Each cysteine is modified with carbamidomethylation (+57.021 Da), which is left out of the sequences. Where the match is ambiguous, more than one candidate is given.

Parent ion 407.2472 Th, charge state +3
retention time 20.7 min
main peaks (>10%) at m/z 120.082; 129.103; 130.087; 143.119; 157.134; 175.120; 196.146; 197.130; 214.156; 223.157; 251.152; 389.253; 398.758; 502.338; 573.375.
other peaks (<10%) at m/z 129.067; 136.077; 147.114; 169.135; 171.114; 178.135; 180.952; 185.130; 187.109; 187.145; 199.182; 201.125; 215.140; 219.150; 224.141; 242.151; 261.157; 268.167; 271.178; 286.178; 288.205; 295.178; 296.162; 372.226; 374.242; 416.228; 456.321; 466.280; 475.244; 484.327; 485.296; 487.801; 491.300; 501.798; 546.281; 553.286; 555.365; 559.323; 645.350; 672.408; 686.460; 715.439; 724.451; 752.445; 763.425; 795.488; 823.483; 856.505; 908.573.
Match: HILNLRPSAAK
Match confidence: good
Mods: none | Theoretical neutral mass: 1218.7197 Da | Share of listed intensity explained: 15% | Cleavages seen: 5 of 10 | Protein: Large ribosomal subunit protein uL1 (rplA, Q1Q131) | Protein positions: 195-205 | Residues the ladder does not order: H1-I2, N4-S8
Assignments: 147.11 [y1]; 856.51 [y8]; 485.30 [y9^2]; 251.15 [b2]; 466.28 [b8^2]; 501.80 [b9^2]; 129.10 [y1-H2O]; 130.09 [y1-NH3]; 201.13 [y2-NH3]; 271.18 [y3-H2O]; 724.45 [y7-H2O]; 223.16 [a2]
Likely co-fragmented peptide: QIALTIR (2+), giving 175.12 [y1]; 242.15 [b2]; 288.21 [y2]; 389.25 [y3]; 502.34 [y4]; 573.38 [y5]; 686.46 [y6]

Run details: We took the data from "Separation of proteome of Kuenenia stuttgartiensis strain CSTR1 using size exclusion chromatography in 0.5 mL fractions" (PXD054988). This one is from Candidatus Kuenenia stuttgartensis. Conditions of this sample: run type: fraction series; strain: CSTR1; material: cell extract; extract: size exclusion fraction F4 (0.5 mL); fraction: F4. The proteins were cleaved with trypsin. Acquisition details: instrument Orbitrap Fusion, fragmentation HCD.